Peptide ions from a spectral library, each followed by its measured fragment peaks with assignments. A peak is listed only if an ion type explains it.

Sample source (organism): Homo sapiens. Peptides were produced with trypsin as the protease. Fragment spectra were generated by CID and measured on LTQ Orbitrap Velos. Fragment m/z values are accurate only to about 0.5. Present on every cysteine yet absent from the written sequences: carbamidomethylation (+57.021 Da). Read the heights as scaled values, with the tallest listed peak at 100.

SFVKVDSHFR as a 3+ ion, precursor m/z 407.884
    207.14; 38.61 a2
    235.10; 24.83 b2
    273.69; 95.60 y4^2+
    322.32; 12.35 y2 or y5-18^2+
    331.12; 13.04 y5^2+
    334.11; 11.37 b3
    379.03; 36.44 y9^3+
    445.00; 34.38 y7^2+
    494.38; 100.00 y8^2+
    567.82; 7.26 y9^2+
    661.42; 11.50 y5
    676.42; 20.82 b6
    760.42; 10.92 y6
Reliability: 99%